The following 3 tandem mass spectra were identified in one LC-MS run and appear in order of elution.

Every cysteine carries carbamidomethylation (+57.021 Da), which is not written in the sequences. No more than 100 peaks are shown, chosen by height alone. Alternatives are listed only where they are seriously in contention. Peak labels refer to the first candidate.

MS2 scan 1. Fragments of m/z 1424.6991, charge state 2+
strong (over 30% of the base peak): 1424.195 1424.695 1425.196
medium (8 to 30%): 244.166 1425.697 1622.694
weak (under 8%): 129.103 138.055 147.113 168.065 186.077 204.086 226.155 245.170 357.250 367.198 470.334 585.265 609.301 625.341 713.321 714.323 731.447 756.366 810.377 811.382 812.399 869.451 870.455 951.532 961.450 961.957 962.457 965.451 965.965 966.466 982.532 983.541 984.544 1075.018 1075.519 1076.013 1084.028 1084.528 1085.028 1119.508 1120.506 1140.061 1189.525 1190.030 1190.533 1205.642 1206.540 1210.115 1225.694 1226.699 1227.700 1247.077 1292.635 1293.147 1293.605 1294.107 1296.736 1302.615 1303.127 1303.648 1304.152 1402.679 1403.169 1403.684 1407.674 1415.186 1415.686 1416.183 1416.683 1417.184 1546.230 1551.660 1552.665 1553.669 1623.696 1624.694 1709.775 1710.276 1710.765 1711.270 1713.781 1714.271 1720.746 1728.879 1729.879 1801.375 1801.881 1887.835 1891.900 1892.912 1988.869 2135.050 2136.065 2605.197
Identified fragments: [(147.113, "y1 +K"), (244.166, "y2 +P"), (357.250, "y3 +I"), (470.334, "y4 +I"), (731.447, "y6 +NF"), (1225.694, "y11"), (1296.736, "y12 +A"), (1728.879, "y16"), (2135.050, "y20"), (1210.115, "y22++ +RQ"), (1720.746, "b16"), (2605.197, "b24"), (129.103, "y1-H2O"), (226.155, "y2-H2O"), (1189.525, "b11-H2O"), (1294.107, "b24-H2O++"), (1415.686, "parent-H2O++"), (1424.695, "parent++"), (367.198, "int. PPAT"), (609.301, "int. PPATQN"), (245.170, "y2 M+1"), (1190.533, "b11-H2O M+1"), (1226.699, "y11 M+1"), (1227.700, "y11 M+2"), (1416.183, "parent-H2O++ M+1"), (1416.683, "parent-H2O++ M+2"), (1417.184, "parent-H2O++ M+3"), (1425.196, "parent++ M+1"), (1425.697, "parent++ M+2"), (1729.879, "y16 M+1"), (2136.065, "y20 M+1")]
Suggested sequence: (carb)-AEGERQPPPDSSEEAPPATQNFIIPK - 90%

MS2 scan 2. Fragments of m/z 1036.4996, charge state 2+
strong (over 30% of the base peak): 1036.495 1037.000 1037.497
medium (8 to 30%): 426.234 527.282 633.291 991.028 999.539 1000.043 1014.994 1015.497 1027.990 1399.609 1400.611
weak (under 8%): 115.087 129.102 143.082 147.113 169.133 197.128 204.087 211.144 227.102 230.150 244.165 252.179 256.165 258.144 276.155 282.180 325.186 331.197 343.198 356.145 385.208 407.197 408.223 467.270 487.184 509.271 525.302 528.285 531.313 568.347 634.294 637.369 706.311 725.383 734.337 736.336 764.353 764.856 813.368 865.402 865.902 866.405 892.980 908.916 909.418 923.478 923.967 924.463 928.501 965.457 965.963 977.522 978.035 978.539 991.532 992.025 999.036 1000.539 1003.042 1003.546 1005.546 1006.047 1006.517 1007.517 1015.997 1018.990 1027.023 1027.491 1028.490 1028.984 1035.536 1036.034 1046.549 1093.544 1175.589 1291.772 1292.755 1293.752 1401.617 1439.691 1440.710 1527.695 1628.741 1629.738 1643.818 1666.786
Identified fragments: [(147.113, "y1 +K"), (276.155, "y2 +E"), (407.197, "y3 +M"), (633.291, "y5 +PE"), (734.337, "y6 +T"), (1399.609, "y11"), (1527.695, "y12 +K"), (764.353, "y12++"), (1628.741, "y13 +T"), (865.402, "y14++ +T"), (908.916, "y15++ +S"), (965.457, "y16++ +L"), (143.082, "b1 +(carb)-V"), (256.165, "b2 +L"), (343.198, "b3 +S"), (1046.549, "b9"), (1439.691, "b12 +YET"), (129.102, "y1-H2O"), (258.144, "y2-H2O"), (325.186, "b3-H2O"), (426.234, "b4-H2O"), (527.282, "b5-H2O"), (115.087, "a1"), (1027.491, "parent-H2O++"), (1027.990, "parent-NH3++"), (1036.495, "parent++"), (227.102, "int. PE"), (230.150, "int. TK"), (331.197, "int. TTK"), (487.184, "int. PEME"), (528.285, "b5-H2O M+1"), (634.294, "y5 M+1"), (764.856, "y12++ M+1"), (865.902, "y14++ M+1"), (866.405, "y14++ M+2"), (909.418, "y15++ M+1"), (965.963, "y16++ M+1"), (1028.490, "parent-NH3++ M+1"), (1028.984, "parent-NH3++ M+2"), (1037.000, "parent++ M+1"), (1037.497, "parent++ M+2"), (1400.611, "y11 M+1"), (1401.617, "y11 M+2"), (1629.738, "y13 M+1")]
Suggested sequence: (carb)-VLSTTKPFEYETPEMEK - 99%

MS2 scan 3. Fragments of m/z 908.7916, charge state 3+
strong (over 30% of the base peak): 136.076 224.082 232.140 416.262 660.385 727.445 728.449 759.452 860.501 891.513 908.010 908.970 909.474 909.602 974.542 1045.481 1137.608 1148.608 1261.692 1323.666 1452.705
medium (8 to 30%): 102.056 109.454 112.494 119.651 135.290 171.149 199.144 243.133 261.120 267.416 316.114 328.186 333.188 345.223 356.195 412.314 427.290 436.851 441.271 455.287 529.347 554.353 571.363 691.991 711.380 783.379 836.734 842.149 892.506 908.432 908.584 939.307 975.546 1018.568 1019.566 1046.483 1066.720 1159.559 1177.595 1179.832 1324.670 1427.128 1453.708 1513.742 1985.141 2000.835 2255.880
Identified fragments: [(232.140, "y2 +GR"), (345.223, "y3 +I"), (416.262, "y4 +A"), (529.347, "y5 +L"), (660.385, "y6 +M"), (759.452, "y7 +V"), (860.501, "y8 +T"), (974.542, "y9 +N"), (1137.608, "y10 +Y"), (1323.666, "y12 +GE"), (1452.705, "y13 +E"), (199.144, "b2 +VV"), (1045.481, "b10"), (171.149, "a2"), (243.133, "int. EI"), (316.114, "int. EGE"), (102.056, "imm E"), (136.076, "imm Y"), (975.546, "y9 M+1"), (1046.483, "b10 M+1"), (1324.670, "y12 M+1"), (1453.708, "y13 M+1")]
Suggested sequence: VVAQSTNSEEIIEGEYNTVMLAIGR picked at isotope +1 - 90%

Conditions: Species: Homo sapiens. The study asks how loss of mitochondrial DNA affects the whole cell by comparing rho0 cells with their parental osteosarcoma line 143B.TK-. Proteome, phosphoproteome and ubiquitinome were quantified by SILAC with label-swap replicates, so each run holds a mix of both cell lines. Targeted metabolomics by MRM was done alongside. The sample: material: cells; strain: 143B.TK- and its rho0 derivative (mixed); method: SILAC labelling, Q Exactive; silac mix: rho0 cells versus parental 143B.TK- cells. The sample was digested using trypsin. Note that fragmentation was by HCD.